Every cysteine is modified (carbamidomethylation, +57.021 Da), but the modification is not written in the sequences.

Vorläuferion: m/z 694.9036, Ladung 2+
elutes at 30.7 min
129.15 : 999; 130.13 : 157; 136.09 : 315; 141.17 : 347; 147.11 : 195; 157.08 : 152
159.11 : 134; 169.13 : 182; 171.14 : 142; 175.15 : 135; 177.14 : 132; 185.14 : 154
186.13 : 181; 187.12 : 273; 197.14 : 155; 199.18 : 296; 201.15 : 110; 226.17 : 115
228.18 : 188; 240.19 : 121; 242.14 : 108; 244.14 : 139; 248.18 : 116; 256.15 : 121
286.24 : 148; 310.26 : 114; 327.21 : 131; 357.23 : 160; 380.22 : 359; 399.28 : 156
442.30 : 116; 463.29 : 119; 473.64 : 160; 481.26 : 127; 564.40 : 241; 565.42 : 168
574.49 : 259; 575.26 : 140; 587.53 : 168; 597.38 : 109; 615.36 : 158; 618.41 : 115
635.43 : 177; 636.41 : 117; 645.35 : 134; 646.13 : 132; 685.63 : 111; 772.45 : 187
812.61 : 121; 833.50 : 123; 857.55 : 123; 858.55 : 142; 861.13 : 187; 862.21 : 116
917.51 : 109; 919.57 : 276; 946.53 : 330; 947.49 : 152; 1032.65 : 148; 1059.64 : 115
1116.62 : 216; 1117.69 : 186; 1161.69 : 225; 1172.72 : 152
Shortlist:
1. VKEITEAASIVTK (prob. 0.90)
Molecular formula: C61H109N15O21
Monoisotopic mass: 1387.7922 Da
Cleavages seen: 7 of 12
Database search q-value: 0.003
Source protein: trans-L-3-hydroxyproline dehydratase (A0A913YAY7)
Residues: 200-212
Fragment annotation:
129.15: y1-H2O+
919.57: y9+
1161.69: y11+
147.11: y1+
228.18: b2+
357.23: b3+
1032.65: y10+
645.35: y12++
442.30: a4+ or y4-H2O+
248.18: y2+
618.41: y6+

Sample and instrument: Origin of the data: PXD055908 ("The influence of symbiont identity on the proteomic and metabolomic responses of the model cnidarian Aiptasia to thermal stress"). In terms of species, the sample is from Exaiptasia diaphana. The sample: material: host tissue fraction (symbionts removed). Protease used: trypsin. Run on Orbitrap Fusion Lumos, fragmented with HCD. The fragment scans are low resolution (about ±0.5 m/z).